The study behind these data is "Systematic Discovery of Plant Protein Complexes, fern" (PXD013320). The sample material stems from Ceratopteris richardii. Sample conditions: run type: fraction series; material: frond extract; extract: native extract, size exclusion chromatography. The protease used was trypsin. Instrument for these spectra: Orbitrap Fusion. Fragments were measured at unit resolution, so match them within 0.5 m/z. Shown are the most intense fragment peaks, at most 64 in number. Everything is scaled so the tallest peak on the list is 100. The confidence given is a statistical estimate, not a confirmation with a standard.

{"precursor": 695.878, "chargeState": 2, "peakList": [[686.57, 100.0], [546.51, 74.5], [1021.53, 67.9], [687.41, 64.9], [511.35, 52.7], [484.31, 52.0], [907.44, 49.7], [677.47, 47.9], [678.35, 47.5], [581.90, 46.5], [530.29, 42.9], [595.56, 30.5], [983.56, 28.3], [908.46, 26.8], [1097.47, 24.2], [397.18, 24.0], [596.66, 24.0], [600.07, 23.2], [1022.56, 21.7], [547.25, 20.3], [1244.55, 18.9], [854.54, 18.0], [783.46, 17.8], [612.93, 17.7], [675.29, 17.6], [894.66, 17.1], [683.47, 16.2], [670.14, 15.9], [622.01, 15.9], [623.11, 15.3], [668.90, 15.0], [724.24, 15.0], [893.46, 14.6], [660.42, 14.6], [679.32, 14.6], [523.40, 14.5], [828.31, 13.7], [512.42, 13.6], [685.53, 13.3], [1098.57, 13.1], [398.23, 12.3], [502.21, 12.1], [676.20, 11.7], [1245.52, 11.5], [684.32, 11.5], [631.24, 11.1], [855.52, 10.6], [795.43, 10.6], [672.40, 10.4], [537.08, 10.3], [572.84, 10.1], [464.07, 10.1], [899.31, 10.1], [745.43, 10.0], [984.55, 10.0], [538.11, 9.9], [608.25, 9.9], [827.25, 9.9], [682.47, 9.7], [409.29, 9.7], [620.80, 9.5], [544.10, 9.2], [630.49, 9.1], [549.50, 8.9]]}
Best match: RIVDWLAENFK (confidence 0.99)
PTMs: none
Chemical formula: C65H99N17O17
Calculated mass: 1389.7405 Da
Bonds covered: 4 of 10
Source protein: Uncharacterized protein (KP509_36G024300, A0A8T2QBC0)
Organism: Ceratopteris richardii
Measured neutral mass: 1389.741 Da
Residues whose order the peaks leave open: R1-D4, W5-L6, N9-K11
Identified fragments:
484.31: b4
608.25: y5
686.57: p-18(2+)
783.46: b6
854.54: b7
855.52: b7+i
907.44: y7
908.46: y7+i
983.56: b8
984.55: b8+i